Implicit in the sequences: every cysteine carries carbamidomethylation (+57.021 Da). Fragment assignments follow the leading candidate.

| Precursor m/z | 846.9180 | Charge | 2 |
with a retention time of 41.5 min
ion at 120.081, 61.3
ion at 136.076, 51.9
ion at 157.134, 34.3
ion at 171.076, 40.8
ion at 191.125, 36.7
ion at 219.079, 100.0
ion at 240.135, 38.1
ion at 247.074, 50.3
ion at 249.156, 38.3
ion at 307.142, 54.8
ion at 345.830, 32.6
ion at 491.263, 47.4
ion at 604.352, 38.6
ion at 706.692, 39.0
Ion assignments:
y2: 307.142
y4: 491.263
y5: 604.352
b2: 247.074
a2: 219.079
Interpretation: DMESQANSILLALCK
Certainty: probable
Other possibilities: none in contention
Modifications: only the fixed ones; Molecular formula: C70H121N19O25S2; Theoretical neutral mass: 1691.8222 Da; Precursor error: -0.5 ppm; Matched intensity: 44%; Order not shown by the fragments: D1-M2, E3-L10, A12-L13, C14-K15

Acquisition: The biological material was derived from Anncaliia algerae. The study sought new polar tube proteins of the microsporidian Anncaliia algerae. Polar tubes were purified from germinated spores, and their proteins were extracted in three ways (total extract, SDS extract, and sequential SDS then DTT extract) and identified by LC-MS/MS. Recorded for this sample: material: purified polar tubes from germinated spores; extract: total extract: 2.5% SDS with 100 mM DTT. The enzyme used for digestion was trypsin. Mass spectrometer Q Exactive HF, fragmentation HCD.